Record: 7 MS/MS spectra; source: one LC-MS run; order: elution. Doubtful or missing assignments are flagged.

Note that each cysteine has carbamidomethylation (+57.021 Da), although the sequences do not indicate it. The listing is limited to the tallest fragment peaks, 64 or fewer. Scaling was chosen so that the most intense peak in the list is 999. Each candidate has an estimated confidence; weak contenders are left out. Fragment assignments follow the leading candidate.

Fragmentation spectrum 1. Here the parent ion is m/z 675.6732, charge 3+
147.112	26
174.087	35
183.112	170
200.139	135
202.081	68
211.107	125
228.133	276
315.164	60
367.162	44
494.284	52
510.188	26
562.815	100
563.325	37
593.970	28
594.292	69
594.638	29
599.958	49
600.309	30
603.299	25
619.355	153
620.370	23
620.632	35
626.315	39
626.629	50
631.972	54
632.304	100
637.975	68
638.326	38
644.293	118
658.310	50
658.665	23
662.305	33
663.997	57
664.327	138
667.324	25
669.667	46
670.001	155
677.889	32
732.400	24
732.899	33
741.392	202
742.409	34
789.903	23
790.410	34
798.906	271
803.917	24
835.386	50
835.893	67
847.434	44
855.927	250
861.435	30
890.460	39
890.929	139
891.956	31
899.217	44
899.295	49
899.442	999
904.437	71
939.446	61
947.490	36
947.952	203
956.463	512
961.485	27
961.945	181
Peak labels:
y1 +K 147.112
y8^2 494.284
y9^2 +H 562.815
y10^2 +I 619.355
y12^2 +ED 741.392
y13^2 +D 798.906
y14^2 +N 855.927
y15^2 +S 899.442
y16^2 +N 956.463
y16^3 637.975
b2 +LN 228.133
b3 +S 315.164
y13-H2O^2 789.903
y15-NH3^2 890.929
y16-NH3^2 947.952
b2-NH3 211.107
a2 200.139
parent-H2O^3 669.667
parent-NH3^3 670.001
int NS-CO 174.087
int NS 202.081
y13-H2O^2 isotope 790.410
Best match: LNSNDEDIHTANERRLK
P(correct): 0.99
Matched intensity: 64%

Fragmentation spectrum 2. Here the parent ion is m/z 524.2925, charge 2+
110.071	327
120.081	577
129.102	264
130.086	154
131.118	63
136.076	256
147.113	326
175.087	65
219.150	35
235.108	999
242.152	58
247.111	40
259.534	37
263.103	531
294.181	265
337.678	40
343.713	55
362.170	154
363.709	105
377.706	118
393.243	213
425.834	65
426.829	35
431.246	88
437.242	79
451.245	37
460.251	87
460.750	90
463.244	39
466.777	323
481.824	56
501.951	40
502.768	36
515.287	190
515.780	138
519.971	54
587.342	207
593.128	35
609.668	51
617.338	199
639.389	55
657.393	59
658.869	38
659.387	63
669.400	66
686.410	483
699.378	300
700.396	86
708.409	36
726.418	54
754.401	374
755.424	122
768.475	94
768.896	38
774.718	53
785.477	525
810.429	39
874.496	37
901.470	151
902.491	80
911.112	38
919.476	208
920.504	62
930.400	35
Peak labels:
y1 +K 147.113
y2 +F 294.181
y3 +H 431.246
y4 +R 587.342
y5 +V 686.410
y5^2 343.713
y6 +V 785.477
y6^2 393.243
y7^2 +F 466.777
b2 +DF 263.103
b3 +V 362.170
b5 +VR 617.338
b6 +H 754.401
b6^2 377.706
b7 +F 901.470
b7^2 451.245
y1-H2O 129.102
y1-NH3 130.086
a2 235.108
parent-H2O^2 515.287
parent-NH3^2 515.780
Imm-H 110.071
Imm-F 120.081
Best match: DFVVRHFK
P(correct): 0.99
Matched intensity: 70%

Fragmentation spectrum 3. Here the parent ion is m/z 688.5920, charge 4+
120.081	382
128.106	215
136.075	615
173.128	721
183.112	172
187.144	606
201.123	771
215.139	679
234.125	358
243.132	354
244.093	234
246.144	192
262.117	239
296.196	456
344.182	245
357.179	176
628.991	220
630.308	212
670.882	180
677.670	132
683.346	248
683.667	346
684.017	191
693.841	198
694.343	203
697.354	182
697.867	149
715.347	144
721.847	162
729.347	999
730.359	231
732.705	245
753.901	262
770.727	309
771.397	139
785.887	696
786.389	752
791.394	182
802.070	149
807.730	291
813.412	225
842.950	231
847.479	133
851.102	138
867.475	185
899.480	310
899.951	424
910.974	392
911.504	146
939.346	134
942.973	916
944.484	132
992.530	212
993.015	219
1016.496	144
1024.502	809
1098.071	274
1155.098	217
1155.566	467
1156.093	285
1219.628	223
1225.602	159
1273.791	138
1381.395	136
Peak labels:
y10^2 693.841
y11^2 +A 729.347
y12^2 +I 785.887
y15^2 +SNL 942.973
y15^3 628.991
y16^2 +Y 1024.502
y16^3 683.346
b2 +VT 201.123
y11-CH4SO^2 697.354
y15-CH4SO^2 910.974
b2-H2O 183.112
b3-H2O 296.196
a2 173.128
int TLE 344.182
int LEN 357.179
Imm-F 120.081
Imm-Y 136.075
y10^2 isotope 694.343
y12^2 isotope 786.389
Best match: VTLENFYSNLIAQHEEREM(ox)RQK
P(correct): 0.90
Matched intensity: 46%

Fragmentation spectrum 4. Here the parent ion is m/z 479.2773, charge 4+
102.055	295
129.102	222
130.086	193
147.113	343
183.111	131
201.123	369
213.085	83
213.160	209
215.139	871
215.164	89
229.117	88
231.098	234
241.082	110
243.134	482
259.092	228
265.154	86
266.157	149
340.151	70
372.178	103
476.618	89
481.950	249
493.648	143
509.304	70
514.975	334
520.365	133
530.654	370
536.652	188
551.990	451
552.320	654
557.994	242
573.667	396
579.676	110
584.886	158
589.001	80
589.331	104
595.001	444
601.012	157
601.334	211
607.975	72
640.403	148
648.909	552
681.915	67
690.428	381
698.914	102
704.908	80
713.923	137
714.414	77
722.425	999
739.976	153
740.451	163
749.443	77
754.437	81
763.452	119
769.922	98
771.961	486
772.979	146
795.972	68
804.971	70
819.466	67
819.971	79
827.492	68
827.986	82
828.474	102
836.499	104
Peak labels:
y1 +K 147.113
y9^2 520.365
y10^2 +E 584.886
y11^2 +Q 648.909
y12^2 +M(ox) 722.425
y12^3 481.950
y13^2 +V 771.961
y13^3 514.975
y14^2 +E 836.499
y14^3 557.994
y15^3 +E 601.012
b2 +LE 243.134
b3 +E 372.178
y1-H2O 129.102
y1-NH3 130.086
y11-NH3^2 640.403
y12-CH4SO^2 690.428
y12-NH3^2 713.923
y13-NH3^2 763.452
y14-H2O^2 827.492
a2 215.139
int EV-CO 201.123
int LV 213.160
int EV 229.117
int EE-CO 231.098
int EE-H2O 241.082
int EE 259.092
Imm-E 102.055
y14-H2O^2 isotope 827.986
Best match: LEEVM(ox)QELRALRALVK
P(correct): 0.99
Matched intensity: 60%

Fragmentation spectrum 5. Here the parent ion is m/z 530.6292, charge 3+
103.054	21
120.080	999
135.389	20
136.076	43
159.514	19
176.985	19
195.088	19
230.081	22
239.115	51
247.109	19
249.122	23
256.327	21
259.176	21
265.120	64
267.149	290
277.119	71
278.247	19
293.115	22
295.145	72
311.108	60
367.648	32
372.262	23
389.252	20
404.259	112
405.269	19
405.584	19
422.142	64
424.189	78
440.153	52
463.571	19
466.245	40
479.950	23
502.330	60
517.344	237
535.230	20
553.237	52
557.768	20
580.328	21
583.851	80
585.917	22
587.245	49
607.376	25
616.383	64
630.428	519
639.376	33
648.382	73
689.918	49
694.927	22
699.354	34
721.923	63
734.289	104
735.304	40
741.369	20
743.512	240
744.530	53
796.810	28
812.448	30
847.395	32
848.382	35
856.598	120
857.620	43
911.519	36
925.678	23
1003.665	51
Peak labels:
y3 +TRK 404.259
y4 +L 517.344
y4^2 259.176
y5 +L 630.428
y6 +I 743.512
y6^2 372.262
y7 +I 856.598
y8^2 +M(ox) 502.330
y9^2 +Y 583.851
y10^2 +E 648.382
b2 +FF 295.145
b3 +E 424.189
b4 +Y 587.245
b5 +M(ox) 734.289
y10-H2O^2 639.376
a2 267.149
int FE-CO 249.122
int EY-CO 265.120
int FE 277.119
int EY 293.115
int YM(ox) 311.108
Imm-F 120.080
Imm-Y 136.076
Best match: FFEYM(ox)IILLTRK
P(correct): 0.99
Matched intensity: 72%

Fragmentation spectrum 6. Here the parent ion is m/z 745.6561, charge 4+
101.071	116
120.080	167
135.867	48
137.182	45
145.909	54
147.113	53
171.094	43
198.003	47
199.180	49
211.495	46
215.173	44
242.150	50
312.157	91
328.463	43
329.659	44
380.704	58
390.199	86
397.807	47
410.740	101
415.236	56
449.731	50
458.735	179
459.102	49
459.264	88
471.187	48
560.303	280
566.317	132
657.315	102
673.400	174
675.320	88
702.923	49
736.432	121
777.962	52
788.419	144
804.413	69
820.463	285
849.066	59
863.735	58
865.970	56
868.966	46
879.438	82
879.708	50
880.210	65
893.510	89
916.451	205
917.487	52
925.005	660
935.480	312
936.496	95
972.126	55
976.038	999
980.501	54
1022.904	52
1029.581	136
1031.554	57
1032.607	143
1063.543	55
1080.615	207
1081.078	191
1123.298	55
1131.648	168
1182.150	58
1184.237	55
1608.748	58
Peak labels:
y1 +K 147.113
y3 +QD 390.199
y5 +GL 560.303
y6 +L 673.400
y7 +F 820.463
y7^2 410.740
y8 +D 935.480
y18^2 976.038
b5 675.320
b7 +IQ 916.451
b7^2 458.735
b16^2 925.005
y8-H2O 917.487
b5-H2O 657.315
b7-H2O^2 449.731
int IQ 242.150
int DPV 312.157
Imm-Q 101.071
Imm-F 120.080
Best match: ELREM(ox)IQLPGARPILDPVDFLGLQDK
P(correct): 0.90
Matched intensity: 55%

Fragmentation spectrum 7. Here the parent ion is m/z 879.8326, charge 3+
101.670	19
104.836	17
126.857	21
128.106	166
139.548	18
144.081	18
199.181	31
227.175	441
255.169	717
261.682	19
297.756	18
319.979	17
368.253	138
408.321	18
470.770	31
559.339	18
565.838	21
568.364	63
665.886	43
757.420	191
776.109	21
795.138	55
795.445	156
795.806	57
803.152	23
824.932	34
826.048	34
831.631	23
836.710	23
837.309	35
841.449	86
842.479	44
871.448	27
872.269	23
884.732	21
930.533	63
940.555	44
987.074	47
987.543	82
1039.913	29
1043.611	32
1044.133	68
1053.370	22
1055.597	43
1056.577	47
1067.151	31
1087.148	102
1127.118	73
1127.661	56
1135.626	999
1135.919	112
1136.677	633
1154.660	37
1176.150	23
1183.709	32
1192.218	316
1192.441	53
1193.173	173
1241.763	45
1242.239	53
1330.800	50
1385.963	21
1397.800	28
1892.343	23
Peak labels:
y8 841.449
y21^2 1135.626
y21^3 757.420
b2 +(ac)-LV 255.169
b3 +L 368.253
y21-NH3^2 1127.118
a1 128.106
a2 227.175
Best match: (ac)-LVLPSLISSRIYVVDVGSEPRAPK
P(correct): 0.60

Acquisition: Organism: Homo sapiens. enzyme=trypsin. Which fragmentation method? HCD.